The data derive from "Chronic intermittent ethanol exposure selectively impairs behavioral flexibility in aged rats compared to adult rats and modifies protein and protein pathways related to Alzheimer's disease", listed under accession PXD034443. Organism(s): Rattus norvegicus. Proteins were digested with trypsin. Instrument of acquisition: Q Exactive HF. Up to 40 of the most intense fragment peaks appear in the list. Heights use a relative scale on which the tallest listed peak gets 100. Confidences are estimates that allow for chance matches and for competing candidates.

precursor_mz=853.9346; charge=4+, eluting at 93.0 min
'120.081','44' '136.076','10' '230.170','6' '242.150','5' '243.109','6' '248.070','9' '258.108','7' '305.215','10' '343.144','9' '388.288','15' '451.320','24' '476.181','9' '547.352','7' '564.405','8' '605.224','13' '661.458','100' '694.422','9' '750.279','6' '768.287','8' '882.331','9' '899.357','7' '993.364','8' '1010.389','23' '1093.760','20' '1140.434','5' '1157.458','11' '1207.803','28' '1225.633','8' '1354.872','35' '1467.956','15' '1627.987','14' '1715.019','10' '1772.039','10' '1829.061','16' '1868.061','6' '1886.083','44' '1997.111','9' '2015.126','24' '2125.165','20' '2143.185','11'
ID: C[+57.0215]SIDEYNQFLQEGGGSC[+57.0215]LFNK[+304.2071]PLK[+304.2071]
Match probability: 99%
Theoretical neutral mass: 3411.7088 Da
Mass error: +0.1 ppm
Intensity explained: 94%
Observed mass: 3411.709 Da
Identified fragments: {"451.32": "y1 +K[+304.2071]", "564.41": "y2 +L", "661.46": "y3 +P", "1093.76": "y4 +K[+304.2071]", "1207.80": "y5 +N", "1354.87": "y6 +F", "1467.96": "y7 +L", "1627.99": "y8 +C[+57.0215]", "1715.02": "y9 +S", "1772.04": "y10 +G", "1829.06": "y11 +G", "1886.08": "y12 +G", "2015.13": "y13 +E", "2143.19": "y14 +Q", "248.07": "b2 +C[+57.0215]S", "476.18": "b4 +ID", "605.22": "b5 +E", "768.29": "b6 +Y", "882.33": "b7 +N", "1010.39": "b8 +Q", "1157.46": "b9 +F", "1868.06": "y12-H2O", "1997.11": "y13-H2O", "2125.17": "y14-H2O", "343.14": "b3-H2O", "750.28": "b6-H2O", "993.36": "b8-NH3", "1140.43": "b9-NH3", "242.15": "internal LQ", "243.11": "internal NQ", "258.11": "internal QE", "547.35": "internal NK[+304.2071]", "694.42": "internal FNK[+304.2071]", "120.08": "imm(F)", "136.08": "imm(Y)", "305.22": "whole tag"}